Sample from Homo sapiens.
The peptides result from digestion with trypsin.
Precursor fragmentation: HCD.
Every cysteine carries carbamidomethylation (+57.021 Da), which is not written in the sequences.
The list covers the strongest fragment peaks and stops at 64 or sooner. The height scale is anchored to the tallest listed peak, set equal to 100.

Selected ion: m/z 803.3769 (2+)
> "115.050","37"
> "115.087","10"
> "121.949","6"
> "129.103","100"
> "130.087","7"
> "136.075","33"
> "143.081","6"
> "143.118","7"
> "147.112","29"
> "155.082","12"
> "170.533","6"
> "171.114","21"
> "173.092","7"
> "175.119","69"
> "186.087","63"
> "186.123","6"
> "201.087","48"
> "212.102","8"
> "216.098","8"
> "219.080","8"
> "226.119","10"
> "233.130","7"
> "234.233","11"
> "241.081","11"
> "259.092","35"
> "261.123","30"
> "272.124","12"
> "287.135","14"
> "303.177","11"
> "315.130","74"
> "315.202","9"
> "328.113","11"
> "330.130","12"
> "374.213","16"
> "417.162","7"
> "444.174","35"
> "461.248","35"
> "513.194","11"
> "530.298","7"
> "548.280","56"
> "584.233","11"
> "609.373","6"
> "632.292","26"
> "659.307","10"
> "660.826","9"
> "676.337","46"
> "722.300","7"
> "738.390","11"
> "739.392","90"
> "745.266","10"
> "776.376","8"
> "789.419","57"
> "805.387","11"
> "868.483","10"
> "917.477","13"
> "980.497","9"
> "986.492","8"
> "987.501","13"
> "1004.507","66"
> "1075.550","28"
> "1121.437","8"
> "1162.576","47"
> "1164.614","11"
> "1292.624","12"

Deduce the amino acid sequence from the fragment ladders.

Precursor (2+) at m/z 803.3769: neutral mass 1604.739 Da.

Reading from the C-terminal end, the y series starts at water plus a proton (19.018):
y1 175.119: +156.101 = R
y2 303.177: +128.058 = Q
y3 374.213: +71.036 = A
y4 461.248: +87.035 = S
y5 548.280: +87.032 = S
y6 676.337: +128.057 = Q
y7 789.419: +113.082 = L/I
y8 917.477: +128.058 = Q
y9 1004.507: +87.030 = S
y10 1075.550: +71.043 = A
y11 1162.576: +87.026 = S
Last y ion to whole peptide (MH+): 443.17 = a stretch of undetermined residues

For the b series, read from the N-terminus and start from a proton (1.007):
b(n) 115.050: +114.043 = tentatively N, or G + G
b(n) 186.087: +71.037 = A
b(n) 315.130: +129.043 = E
b(n) 444.174: +129.044 = E

Result: [114.043 Da]AEESASQLQSSAQR, incomplete where a mass is shown. L is written for L/I.

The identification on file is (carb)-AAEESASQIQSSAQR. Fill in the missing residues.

(carb)-A weighs 114.043, for the gap of 114.043.
The whole peptide comes to 1604.739 Da, against 1604.739 measured.

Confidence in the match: 0.99
Peak labels: 115.050 = b1, 173.092 = AE-28 internal, 175.119 = y1, 186.087 = b2, 201.087 = AE internal, 216.098 = SQ internal, 241.081 = EE-18 internal, 259.092 = EE internal, 287.135 = a3, 303.177 = y2, 315.130 = b3, 330.130 = AEE internal, 374.213 = y3, 417.162 = AEES internal, 444.174 = b4, 461.248 = y4, 513.194 = b5-18, 548.280 = y5, 584.233 = b6-18, 659.307 = y6-17, 676.337 = y6, 789.419 = y7, 917.477 = y8, 986.492 = y9-18, 1004.507 = y9, 1075.550 = y10, 1162.576 = y11